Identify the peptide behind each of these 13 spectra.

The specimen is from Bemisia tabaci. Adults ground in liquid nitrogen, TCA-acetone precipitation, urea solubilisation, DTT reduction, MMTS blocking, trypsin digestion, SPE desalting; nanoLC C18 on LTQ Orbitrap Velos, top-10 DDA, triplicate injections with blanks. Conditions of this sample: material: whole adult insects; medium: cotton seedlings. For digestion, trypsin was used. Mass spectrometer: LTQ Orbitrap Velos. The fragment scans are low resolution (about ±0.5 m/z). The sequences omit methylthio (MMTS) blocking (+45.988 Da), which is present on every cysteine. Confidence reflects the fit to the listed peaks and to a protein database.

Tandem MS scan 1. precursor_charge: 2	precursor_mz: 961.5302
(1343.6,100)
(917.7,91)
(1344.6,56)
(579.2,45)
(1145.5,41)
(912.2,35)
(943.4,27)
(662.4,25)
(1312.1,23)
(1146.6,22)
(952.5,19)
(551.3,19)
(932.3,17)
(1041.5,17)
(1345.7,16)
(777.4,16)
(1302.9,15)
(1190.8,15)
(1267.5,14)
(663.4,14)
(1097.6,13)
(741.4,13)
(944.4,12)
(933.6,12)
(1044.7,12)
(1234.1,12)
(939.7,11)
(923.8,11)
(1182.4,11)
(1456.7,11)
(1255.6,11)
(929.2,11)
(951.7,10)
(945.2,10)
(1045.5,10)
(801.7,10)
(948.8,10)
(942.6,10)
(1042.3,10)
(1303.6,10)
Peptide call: AEGAHLPTPPPIPVEIQR
Match probability: 0.90
Competing matches: none
Modified residues: none | Calculated mass: 1921.0421 Da | Measured neutral mass: 1921.046 Da | Residues the ladder does not order: A1-H5, P7-T8, P9-I12, P13-R18
Peak annotations:
(1343.6,100) (y12)
(917.7,91) (none)
(1344.6,56) (y12 13C)
(579.2,45) (b6)
(1145.5,41) (y10)
(912.2,35) (none)
(943.4,27) (a10)
(662.4,25) (none)
(1312.1,23) (none)
(1146.6,22) (y10 13C)
(952.5,19) (precursor-H2O++)
(551.3,19) (a6)
(932.3,17) (none)
(1041.5,17) (none)
(1345.7,16) (none)
(777.4,16) (b8)
(1302.9,15) (none)
(1190.8,15) (none)
(1267.5,14) (none)
(663.4,14) (none)
(1097.6,13) (none)
(741.4,13) (y6)
(944.4,12) (none)
(933.6,12) (y8-H2O)
(1044.7,12) (none)
(1234.1,12) (none)
(939.7,11) (none)
(923.8,11) (none)
(1182.4,11) (none)
(1456.7,11) (y13)
(1255.6,11) (none)
(929.2,11) (none)
(951.7,10) (none)
(945.2,10) (none)
(1045.5,10) (none)
(801.7,10) (none)
(948.8,10) (none)
(942.6,10) (none)
(1042.3,10) (none)
(1303.6,10) (none)

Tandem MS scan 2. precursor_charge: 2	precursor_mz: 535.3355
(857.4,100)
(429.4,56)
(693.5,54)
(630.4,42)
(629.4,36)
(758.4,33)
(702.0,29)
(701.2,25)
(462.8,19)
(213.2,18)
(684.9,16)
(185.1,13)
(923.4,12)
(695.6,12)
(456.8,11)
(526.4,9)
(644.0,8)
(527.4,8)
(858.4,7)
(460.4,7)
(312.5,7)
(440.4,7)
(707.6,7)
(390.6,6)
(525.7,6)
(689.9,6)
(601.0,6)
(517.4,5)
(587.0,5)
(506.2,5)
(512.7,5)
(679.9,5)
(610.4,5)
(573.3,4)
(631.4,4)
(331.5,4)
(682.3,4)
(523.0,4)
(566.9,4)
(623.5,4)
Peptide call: LVVQGLEALK
Match probability: 0.99
Competing matches: none
Modified residues: none | Calculated mass: 1068.6543 Da | Measured neutral mass: 1068.656 Da | Residues the ladder does not order: L1-V2, E7-L9
Peak annotations:
(857.4,100) (y8)
(429.4,56) (y8++)
(693.5,54) (none)
(630.4,42) (y6)
(629.4,36) (none)
(758.4,33) (y7)
(702.0,29) (none)
(701.2,25) (none)
(462.8,19) (none)
(213.2,18) (b2)
(684.9,16) (none)
(185.1,13) (a2)
(923.4,12) (b9)
(695.6,12) (none)
(456.8,11) (none)
(526.4,9) (precursor-H2O++)
(644.0,8) (none)
(527.4,8) (none)
(858.4,7) (y8 13C)
(460.4,7) (y4)
(312.5,7) (none)
(440.4,7) (b4)
(707.6,7) (none)
(390.6,6) (none)
(525.7,6) (none)
(689.9,6) (none)
(601.0,6) (none)
(517.4,5) (none)
(587.0,5) (none)
(506.2,5) (none)
(512.7,5) (none)
(679.9,5) (none)
(610.4,5) (b6)
(573.3,4) (y5)
(631.4,4) (y6 13C)
(331.5,4) (none)
(682.3,4) (none)
(523.0,4) (none)
(566.9,4) (none)
(623.5,4) (none)

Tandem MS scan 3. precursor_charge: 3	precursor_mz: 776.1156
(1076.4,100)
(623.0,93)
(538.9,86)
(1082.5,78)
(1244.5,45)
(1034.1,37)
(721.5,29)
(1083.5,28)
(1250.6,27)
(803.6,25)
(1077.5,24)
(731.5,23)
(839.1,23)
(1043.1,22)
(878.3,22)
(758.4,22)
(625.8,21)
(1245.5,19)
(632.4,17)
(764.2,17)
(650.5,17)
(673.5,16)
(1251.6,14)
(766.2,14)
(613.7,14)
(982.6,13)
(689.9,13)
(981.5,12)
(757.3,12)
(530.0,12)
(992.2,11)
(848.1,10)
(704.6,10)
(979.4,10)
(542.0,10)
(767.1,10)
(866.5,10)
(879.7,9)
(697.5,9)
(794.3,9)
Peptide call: LKPIVVAPYTPAPTFVSVTTPK
Match probability: 0.90
Competing matches: none
Modified residues: none | Calculated mass: 2325.3348 Da | Measured neutral mass: 2325.325 Da | Residues the ladder does not order: L1-K2, P3-V6, P8-Y9, P11-A12, S17-K22
Peak annotations:
(1076.4,100) (y10)
(623.0,93) (y12++)
(538.9,86) (y10++)
(1082.5,78) (b10)
(1244.5,45) (y12)
(1034.1,37) (none)
(721.5,29) (b7)
(1083.5,28) (b10 13C)
(1250.6,27) (b12)
(803.6,25) (y15++)
(1077.5,24) (y10 13C)
(731.5,23) (y7)
(839.1,23) (y16++ or b16-H2O++)
(1043.1,22) (y20++)
(878.3,22) (y8)
(758.4,22) (none)
(625.8,21) (b12++)
(1245.5,19) (y12 13C)
(632.4,17) (y6 or b6-H2O)
(764.2,17) (none)
(650.5,17) (b6)
(673.5,16) (y13++)
(1251.6,14) (b12 13C)
(766.2,14) (none)
(613.7,14) (none)
(982.6,13) (b19-H2O++)
(689.9,13) (none)
(981.5,12) (b9)
(757.3,12) (none)
(530.0,12) (none)
(992.2,11) (none)
(848.1,10) (b16++)
(704.6,10) (none)
(979.4,10) (y9)
(542.0,10) (b10++)
(767.1,10) (none)
(866.5,10) (none)
(879.7,9) (none)
(697.5,9) (none)
(794.3,9) (none)

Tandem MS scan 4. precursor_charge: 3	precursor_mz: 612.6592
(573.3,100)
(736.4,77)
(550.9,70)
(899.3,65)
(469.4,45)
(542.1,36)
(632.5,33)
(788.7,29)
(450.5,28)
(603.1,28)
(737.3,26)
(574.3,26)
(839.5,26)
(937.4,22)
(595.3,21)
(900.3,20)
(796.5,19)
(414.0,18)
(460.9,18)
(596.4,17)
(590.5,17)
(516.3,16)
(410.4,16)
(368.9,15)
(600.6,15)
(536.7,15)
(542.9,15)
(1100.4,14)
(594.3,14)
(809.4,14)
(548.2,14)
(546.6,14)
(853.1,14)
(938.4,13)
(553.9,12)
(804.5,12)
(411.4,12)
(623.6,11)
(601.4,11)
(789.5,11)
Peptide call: MLSHINLQYYGDLIR
Match probability: 0.90
Competing matches: none
Modified residues: none | Calculated mass: 1834.9400 Da | Measured neutral mass: 1834.956 Da | Residues the ladder does not order: S3-L7, D12-R15
Peak annotations:
(573.3,100) (y5)
(736.4,77) (y6)
(550.9,70) (b9++)
(899.3,65) (y7)
(469.4,45) (b8++)
(542.1,36) (none)
(632.5,33) (b10++)
(788.7,29) (none)
(450.5,28) (y7++)
(603.1,28) (none)
(737.3,26) (y6 13C)
(574.3,26) (y5 13C)
(839.5,26) (none)
(937.4,22) (b8)
(595.3,21) (none)
(900.3,20) (y7 13C)
(796.5,19) (y13++)
(414.0,18) (none)
(460.9,18) (none)
(596.4,17) (none)
(590.5,17) (none)
(516.3,16) (y4)
(410.4,16) (none)
(368.9,15) (none)
(600.6,15) (none)
(536.7,15) (none)
(542.9,15) (none)
(1100.4,14) (none)
(594.3,14) (none)
(809.4,14) (b7)
(548.2,14) (none)
(546.6,14) (none)
(853.1,14) (y14++)
(938.4,13) (b8 13C)
(553.9,12) (none)
(804.5,12) (none)
(411.4,12) (none)
(623.6,11) (none)
(601.4,11) (none)
(789.5,11) (none)

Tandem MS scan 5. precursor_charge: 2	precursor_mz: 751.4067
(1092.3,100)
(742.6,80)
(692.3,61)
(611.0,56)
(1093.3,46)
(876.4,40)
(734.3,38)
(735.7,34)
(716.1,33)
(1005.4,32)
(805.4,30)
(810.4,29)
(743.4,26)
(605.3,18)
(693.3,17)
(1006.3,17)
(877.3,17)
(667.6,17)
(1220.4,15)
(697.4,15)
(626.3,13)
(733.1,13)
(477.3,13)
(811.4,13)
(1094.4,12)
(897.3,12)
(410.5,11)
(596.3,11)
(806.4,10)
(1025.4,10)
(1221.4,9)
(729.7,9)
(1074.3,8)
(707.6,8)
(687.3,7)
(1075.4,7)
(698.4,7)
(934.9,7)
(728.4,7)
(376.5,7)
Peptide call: APLKSEALSQTSNR
Match probability: 0.90
Competing matches: none
Modified residues: none | Calculated mass: 1500.7896 Da | Measured neutral mass: 1500.799 Da | Residues the ladder does not order: T11-R14
Peak annotations:
(1092.3,100) (y10)
(742.6,80) (precursor-H2O++)
(692.3,61) (y6)
(611.0,56) (y11++)
(1093.3,46) (y10 13C)
(876.4,40) (y8)
(734.3,38) (none)
(735.7,34) (none)
(716.1,33) (y13++)
(1005.4,32) (y9)
(805.4,30) (y7)
(810.4,29) (b8)
(743.4,26) (none)
(605.3,18) (y5)
(693.3,17) (y6 13C)
(1006.3,17) (y9 13C)
(877.3,17) (y8 13C)
(667.6,17) (y12++)
(1220.4,15) (y11)
(697.4,15) (b7)
(626.3,13) (b6)
(733.1,13) (none)
(477.3,13) (y4)
(811.4,13) (b8 13C)
(1094.4,12) (none)
(897.3,12) (none)
(410.5,11) (none)
(596.3,11) (none)
(806.4,10) (y7 13C)
(1025.4,10) (none)
(1221.4,9) (y11 13C)
(729.7,9) (none)
(1074.3,8) (none)
(707.6,8) (none)
(687.3,7) (none)
(1075.4,7) (none)
(698.4,7) (b7 13C)
(934.9,7) (none)
(728.4,7) (none)
(376.5,7) (none)

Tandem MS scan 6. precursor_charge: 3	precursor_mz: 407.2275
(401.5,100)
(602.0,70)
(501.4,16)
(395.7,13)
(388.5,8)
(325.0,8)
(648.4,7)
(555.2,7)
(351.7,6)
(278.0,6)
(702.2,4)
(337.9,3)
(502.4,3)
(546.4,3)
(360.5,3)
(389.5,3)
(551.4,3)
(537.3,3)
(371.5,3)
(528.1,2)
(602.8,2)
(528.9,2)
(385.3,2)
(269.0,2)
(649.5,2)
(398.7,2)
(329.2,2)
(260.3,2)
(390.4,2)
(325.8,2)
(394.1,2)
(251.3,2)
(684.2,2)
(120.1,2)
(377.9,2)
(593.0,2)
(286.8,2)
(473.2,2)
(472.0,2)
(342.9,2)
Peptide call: QKEGEFLQLK
Match probability: 0.99
Competing matches: none
Modified residues: none | Calculated mass: 1218.6608 Da | Measured neutral mass: 1218.661 Da | Residues the ladder does not order: K2-E5, L7-Q8, L9-K10
Peak annotations:
(401.5,100) (precursor-H2O+++)
(602.0,70) (none)
(501.4,16) (y4)
(395.7,13) (none)
(388.5,8) (none)
(325.0,8) (none)
(648.4,7) (y5)
(555.2,7) (none)
(351.7,6) (none)
(278.0,6) (none)
(702.2,4) (none)
(337.9,3) (none)
(502.4,3) (y4 13C)
(546.4,3) (y9++)
(360.5,3) (b6++)
(389.5,3) (none)
(551.4,3) (none)
(537.3,3) (none)
(371.5,3) (none)
(528.1,2) (none)
(602.8,2) (none)
(528.9,2) (none)
(385.3,2) (none)
(269.0,2) (none)
(649.5,2) (y5 13C)
(398.7,2) (none)
(329.2,2) (none)
(260.3,2) (y2)
(390.4,2) (none)
(325.8,2) (none)
(394.1,2) (none)
(251.3,2) (none)
(684.2,2) (none)
(120.1,2) (none)
(377.9,2) (none)
(593.0,2) (none)
(286.8,2) (none)
(473.2,2) (none)
(472.0,2) (none)
(342.9,2) (none)

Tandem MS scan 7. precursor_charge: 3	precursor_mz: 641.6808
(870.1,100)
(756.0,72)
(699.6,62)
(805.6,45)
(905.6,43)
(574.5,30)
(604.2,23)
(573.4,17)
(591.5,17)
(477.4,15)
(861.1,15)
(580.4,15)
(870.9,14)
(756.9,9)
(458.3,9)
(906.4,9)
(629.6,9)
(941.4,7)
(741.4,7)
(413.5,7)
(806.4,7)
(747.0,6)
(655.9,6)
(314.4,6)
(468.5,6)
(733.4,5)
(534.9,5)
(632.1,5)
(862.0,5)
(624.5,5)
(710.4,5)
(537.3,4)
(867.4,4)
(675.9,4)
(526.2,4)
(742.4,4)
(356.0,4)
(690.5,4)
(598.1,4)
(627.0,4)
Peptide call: IAEVLSEIDKDHDGLIR
Match probability: 0.99
Competing matches: none
Modified residues: none | Calculated mass: 1922.0109 Da | Measured neutral mass: 1922.021 Da | Residues the ladder does not order: K10-D11, G14-R17
Peak annotations:
(870.1,100) (y15++)
(756.0,72) (y13++)
(699.6,62) (y12++)
(805.6,45) (y14++)
(905.6,43) (y16++)
(574.5,30) (none)
(604.2,23) (y16+++)
(573.4,17) (y5)
(591.5,17) (y10++)
(477.4,15) (y8++)
(861.1,15) (y15-H2O++)
(580.4,15) (none)
(870.9,14) (none)
(756.9,9) (none)
(458.3,9) (y4)
(906.4,9) (none)
(629.6,9) (none)
(941.4,7) (none)
(741.4,7) (none)
(413.5,7) (none)
(806.4,7) (none)
(747.0,6) (none)
(655.9,6) (y11++)
(314.4,6) (b3)
(468.5,6) (none)
(733.4,5) (b13++)
(534.9,5) (y9++)
(632.1,5) (none)
(862.0,5) (none)
(624.5,5) (none)
(710.4,5) (y6)
(537.3,4) (none)
(867.4,4) (none)
(675.9,4) (b12++)
(526.2,4) (none)
(742.4,4) (none)
(356.0,4) (y6++)
(690.5,4) (none)
(598.1,4) (none)
(627.0,4) (none)

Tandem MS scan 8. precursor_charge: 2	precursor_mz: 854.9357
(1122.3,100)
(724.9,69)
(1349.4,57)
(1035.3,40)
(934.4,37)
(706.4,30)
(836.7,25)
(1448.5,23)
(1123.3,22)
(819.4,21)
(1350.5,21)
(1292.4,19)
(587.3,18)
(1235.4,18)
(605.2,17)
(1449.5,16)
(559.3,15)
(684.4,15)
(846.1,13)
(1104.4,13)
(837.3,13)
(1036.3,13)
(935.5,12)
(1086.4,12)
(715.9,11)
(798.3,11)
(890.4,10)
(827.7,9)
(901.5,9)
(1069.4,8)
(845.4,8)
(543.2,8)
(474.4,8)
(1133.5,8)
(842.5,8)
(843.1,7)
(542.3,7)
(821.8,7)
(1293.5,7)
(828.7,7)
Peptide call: IFVGGLSTDLTDDDIK
Match probability: 0.99
Competing matches: none
Modified residues: none | Calculated mass: 1707.8567 Da | Measured neutral mass: 1707.857 Da | Residues the ladder does not order: D12-K16
Peak annotations:
(1122.3,100) (y10)
(724.9,69) (y14++)
(1349.4,57) (y13)
(1035.3,40) (y9)
(934.4,37) (y8)
(706.4,30) (y6)
(836.7,25) (none)
(1448.5,23) (y14)
(1123.3,22) (y10 13C)
(819.4,21) (y7)
(1350.5,21) (y13 13C)
(1292.4,19) (y12)
(587.3,18) (b6)
(1235.4,18) (y11)
(605.2,17) (y5)
(1449.5,16) (none)
(559.3,15) (a6)
(684.4,15) (none)
(846.1,13) (precursor-H2O++)
(1104.4,13) (b11)
(837.3,13) (none)
(1036.3,13) (y9 13C)
(935.5,12) (y8 13C)
(1086.4,12) (b11-H2O)
(715.9,11) (y14-H2O++)
(798.3,11) (y15++)
(890.4,10) (b9)
(827.7,9) (none)
(901.5,9) (none)
(1069.4,8) (none)
(845.4,8) (none)
(543.2,8) (none)
(474.4,8) (none)
(1133.5,8) (none)
(842.5,8) (none)
(843.1,7) (none)
(542.3,7) (none)
(821.8,7) (none)
(1293.5,7) (y12 13C)
(828.7,7) (none)

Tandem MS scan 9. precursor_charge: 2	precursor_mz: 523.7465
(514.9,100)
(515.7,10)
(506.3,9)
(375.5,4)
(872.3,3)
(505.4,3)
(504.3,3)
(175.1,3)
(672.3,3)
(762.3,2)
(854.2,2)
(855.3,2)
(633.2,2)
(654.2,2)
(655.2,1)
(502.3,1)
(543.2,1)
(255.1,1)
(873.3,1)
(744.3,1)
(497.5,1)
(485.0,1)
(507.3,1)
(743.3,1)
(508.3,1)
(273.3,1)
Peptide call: QREEEAER
Match probability: 0.99
Competing matches: none
Modified residues: none | Calculated mass: 1045.4789 Da | Measured neutral mass: 1045.478 Da | Residues the ladder does not order: Q1-R2
Peak annotations:
(514.9,100) (precursor-H2O++)
(515.7,10) (none)
(506.3,9) (none)
(375.5,4) (none)
(872.3,3) (b7)
(505.4,3) (none)
(504.3,3) (y4)
(175.1,3) (y1)
(672.3,3) (b5)
(762.3,2) (y6)
(854.2,2) (none)
(855.3,2) (none)
(633.2,2) (none)
(654.2,2) (none)
(655.2,1) (none)
(502.3,1) (none)
(543.2,1) (b4)
(255.1,1) (none)
(873.3,1) (b7 13C)
(744.3,1) (none)
(497.5,1) (none)
(485.0,1) (none)
(507.3,1) (none)
(743.3,1) (b6)
(508.3,1) (none)
(273.3,1) (none)

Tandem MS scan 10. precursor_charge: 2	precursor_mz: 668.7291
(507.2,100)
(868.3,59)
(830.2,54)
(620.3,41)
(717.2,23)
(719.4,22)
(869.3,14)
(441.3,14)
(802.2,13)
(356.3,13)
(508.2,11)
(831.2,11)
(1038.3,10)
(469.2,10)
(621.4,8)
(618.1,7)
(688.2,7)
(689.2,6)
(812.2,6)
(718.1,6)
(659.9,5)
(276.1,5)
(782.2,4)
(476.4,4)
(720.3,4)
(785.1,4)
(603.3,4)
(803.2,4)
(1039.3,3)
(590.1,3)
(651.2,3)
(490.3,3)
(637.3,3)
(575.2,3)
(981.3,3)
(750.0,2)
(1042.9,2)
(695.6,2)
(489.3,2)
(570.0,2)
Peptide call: CCGLCVLPCNK
Match probability: 0.99
Competing matches: none
Modified residues: only the fixed ones | Calculated mass: 1335.4468 Da | Measured neutral mass: 1335.444 Da | Residues the ladder does not order: G3-L4, P8-K11
Peak annotations:
(507.2,100) (y4)
(868.3,59) (y7)
(830.2,54) (b7)
(620.3,41) (y5)
(717.2,23) (b6)
(719.4,22) (y6)
(869.3,14) (y7 13C)
(441.3,14) (none)
(802.2,13) (a7)
(356.3,13) (none)
(508.2,11) (y4 13C)
(831.2,11) (b7 13C)
(1038.3,10) (y9)
(469.2,10) (b4)
(621.4,8) (y5 13C)
(618.1,7) (b5)
(688.2,7) (none)
(689.2,6) (none)
(812.2,6) (b7-H2O)
(718.1,6) (b6 13C)
(659.9,5) (precursor-H2O++)
(276.1,5) (none)
(782.2,4) (none)
(476.4,4) (none)
(720.3,4) (y6 13C)
(785.1,4) (none)
(603.3,4) (y5-NH3)
(803.2,4) (none)
(1039.3,3) (y9 13C)
(590.1,3) (a5)
(651.2,3) (none)
(490.3,3) (none)
(637.3,3) (none)
(575.2,3) (none)
(981.3,3) (none)
(750.0,2) (none)
(1042.9,2) (none)
(695.6,2) (none)
(489.3,2) (none)
(570.0,2) (none)

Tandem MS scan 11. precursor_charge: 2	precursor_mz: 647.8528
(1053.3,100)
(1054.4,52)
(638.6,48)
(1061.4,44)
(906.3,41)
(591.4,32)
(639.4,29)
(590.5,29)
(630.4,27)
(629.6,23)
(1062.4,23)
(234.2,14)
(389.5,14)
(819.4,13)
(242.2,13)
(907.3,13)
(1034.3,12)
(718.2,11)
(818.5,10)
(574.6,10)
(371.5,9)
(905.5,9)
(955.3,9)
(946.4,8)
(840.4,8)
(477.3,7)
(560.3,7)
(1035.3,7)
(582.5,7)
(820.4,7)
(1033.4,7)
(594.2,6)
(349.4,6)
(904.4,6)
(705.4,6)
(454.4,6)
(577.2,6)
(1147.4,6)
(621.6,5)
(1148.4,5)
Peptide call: LKFSTQIQDSK
Match probability: 0.99
Competing matches: none
Modified residues: none | Calculated mass: 1293.6929 Da | Measured neutral mass: 1293.691 Da | Residues the ladder does not order: S10-K11
Peak annotations:
(1053.3,100) (y9)
(1054.4,52) (y9 13C)
(638.6,48) (precursor-H2O++)
(1061.4,44) (b9)
(906.3,41) (y8)
(591.4,32) (y10++)
(639.4,29) (none)
(590.5,29) (y5)
(630.4,27) (none)
(629.6,23) (none)
(1062.4,23) (b9 13C)
(234.2,14) (y2)
(389.5,14) (b3)
(819.4,13) (y7)
(242.2,13) (b2)
(907.3,13) (y8 13C)
(1034.3,12) (none)
(718.2,11) (y6)
(818.5,10) (b7)
(574.6,10) (none)
(371.5,9) (b3-H2O)
(905.5,9) (none)
(955.3,9) (none)
(946.4,8) (b8)
(840.4,8) (none)
(477.3,7) (y4)
(560.3,7) (b5-NH3)
(1035.3,7) (none)
(582.5,7) (y10-H2O++)
(820.4,7) (y7 13C)
(1033.4,7) (a9)
(594.2,6) (none)
(349.4,6) (none)
(904.4,6) (none)
(705.4,6) (b6)
(454.4,6) (none)
(577.2,6) (b5)
(1147.4,6) (none)
(621.6,5) (none)
(1148.4,5) (none)

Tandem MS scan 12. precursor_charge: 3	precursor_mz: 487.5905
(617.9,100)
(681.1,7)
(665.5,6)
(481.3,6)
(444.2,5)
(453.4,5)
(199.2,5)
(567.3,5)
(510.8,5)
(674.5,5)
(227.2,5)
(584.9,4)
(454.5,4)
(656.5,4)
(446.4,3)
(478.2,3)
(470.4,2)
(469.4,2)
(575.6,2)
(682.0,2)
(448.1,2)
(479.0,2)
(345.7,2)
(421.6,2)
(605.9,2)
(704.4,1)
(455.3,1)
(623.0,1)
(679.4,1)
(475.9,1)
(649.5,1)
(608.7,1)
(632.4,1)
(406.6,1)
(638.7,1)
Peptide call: IITLESDSDKPSR
Match probability: 0.99
Competing matches: none
Modified residues: none | Calculated mass: 1459.7518 Da | Measured neutral mass: 1459.750 Da | Residues the ladder does not order: S6-R13
Peak annotations:
(617.9,100) (y11++)
(681.1,7) (none)
(665.5,6) (none)
(481.3,6) (none)
(444.2,5) (none)
(453.4,5) (none)
(199.2,5) (a2)
(567.3,5) (y10++)
(510.8,5) (y9++)
(674.5,5) (y12++)
(227.2,5) (b2)
(584.9,4) (none)
(454.5,4) (none)
(656.5,4) (none)
(446.4,3) (y8++)
(478.2,3) (none)
(470.4,2) (y4-NH3)
(469.4,2) (y4-H2O)
(575.6,2) (none)
(682.0,2) (none)
(448.1,2) (none)
(479.0,2) (none)
(345.7,2) (none)
(421.6,2) (none)
(605.9,2) (none)
(704.4,1) (none)
(455.3,1) (none)
(623.0,1) (none)
(679.4,1) (none)
(475.9,1) (none)
(649.5,1) (none)
(608.7,1) (none)
(632.4,1) (none)
(406.6,1) (none)
(638.7,1) (none)

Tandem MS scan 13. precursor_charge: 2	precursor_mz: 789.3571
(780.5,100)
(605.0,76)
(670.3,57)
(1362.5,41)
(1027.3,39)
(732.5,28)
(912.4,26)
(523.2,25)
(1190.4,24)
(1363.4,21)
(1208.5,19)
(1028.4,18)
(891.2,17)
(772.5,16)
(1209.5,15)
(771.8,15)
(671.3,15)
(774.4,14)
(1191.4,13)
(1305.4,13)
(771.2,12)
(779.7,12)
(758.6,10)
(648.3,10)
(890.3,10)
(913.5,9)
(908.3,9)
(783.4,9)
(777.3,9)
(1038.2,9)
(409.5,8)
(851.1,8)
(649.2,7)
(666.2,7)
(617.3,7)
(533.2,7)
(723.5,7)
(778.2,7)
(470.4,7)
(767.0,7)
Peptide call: NTGDYDEIFNYVK
Match probability: 0.99
Competing matches: none
Modified residues: none | Calculated mass: 1576.7046 Da | Measured neutral mass: 1576.700 Da | Residues the ladder does not order: N10-K13
Peak annotations:
(780.5,100) (precursor-H2O++)
(605.0,76) (none)
(670.3,57) (y5)
(1362.5,41) (y11)
(1027.3,39) (y8)
(732.5,28) (y12++)
(912.4,26) (y7)
(523.2,25) (y4)
(1190.4,24) (y9)
(1363.4,21) (y11 13C)
(1208.5,19) (none)
(1028.4,18) (y8 13C)
(891.2,17) (b8-NH3)
(772.5,16) (none)
(1209.5,15) (none)
(771.8,15) (none)
(671.3,15) (y5 13C)
(774.4,14) (none)
(1191.4,13) (y9 13C)
(1305.4,13) (y10)
(771.2,12) (none)
(779.7,12) (none)
(758.6,10) (none)
(648.3,10) (b6-H2O)
(890.3,10) (b8-H2O)
(913.5,9) (y7 13C)
(908.3,9) (b8)
(783.4,9) (y6)
(777.3,9) (b7-H2O)
(1038.2,9) (b9-NH3)
(409.5,8) (none)
(851.1,8) (none)
(649.2,7) (none)
(666.2,7) (b6)
(617.3,7) (none)
(533.2,7) (b5-H2O)
(723.5,7) (y12-H2O++)
(778.2,7) (none)
(470.4,7) (none)
(767.0,7) (none)